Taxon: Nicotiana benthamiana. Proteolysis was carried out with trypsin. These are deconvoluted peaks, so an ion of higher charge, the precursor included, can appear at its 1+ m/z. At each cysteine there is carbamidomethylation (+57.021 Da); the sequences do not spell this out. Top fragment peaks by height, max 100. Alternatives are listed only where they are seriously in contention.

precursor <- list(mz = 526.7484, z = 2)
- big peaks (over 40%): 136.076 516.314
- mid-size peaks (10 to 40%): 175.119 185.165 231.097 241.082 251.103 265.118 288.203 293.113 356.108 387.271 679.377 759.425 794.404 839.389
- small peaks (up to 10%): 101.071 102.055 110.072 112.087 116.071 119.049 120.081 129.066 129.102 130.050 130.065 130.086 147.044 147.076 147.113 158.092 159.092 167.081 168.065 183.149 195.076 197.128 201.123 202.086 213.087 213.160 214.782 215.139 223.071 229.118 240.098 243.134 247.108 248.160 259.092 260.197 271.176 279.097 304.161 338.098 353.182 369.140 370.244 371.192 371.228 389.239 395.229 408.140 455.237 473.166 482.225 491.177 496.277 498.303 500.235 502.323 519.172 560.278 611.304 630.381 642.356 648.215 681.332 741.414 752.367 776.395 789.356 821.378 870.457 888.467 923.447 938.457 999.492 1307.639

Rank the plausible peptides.
EEDYEVLR (confidence 99%)

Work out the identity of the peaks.
Y immonium 136.076; y4 516.314; y6 794.404; y3 387.271; y1 175.119; y5 679.377; y2 288.203; int(VL-CO) 185.165; b2-H2O 241.082; int(YE-CO) 265.118; int(YE) 293.113; a2 231.097; int(DY-CO) 251.103; b3-H2O 356.108; a1 102.055; y4-H2O 498.303; int(EDY) 408.140; int(VL) 213.160; b2 259.092; int(DY) 279.097; y7 923.447; y2-NH3 271.176; b4-H2O 519.172; y1-NH3 158.092; int(EV-CO) 201.123; y6-H2O 776.395; y3-NH3 370.244; int(EV) 229.118; b5-H2O 648.215; R-NH3 immonium 112.087

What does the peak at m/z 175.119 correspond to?
m/z: 175.119 | Ion: y1 | Description: the last residue (R), charge 1+

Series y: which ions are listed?
y1, y2, y3, y4, y5, y6 and y7.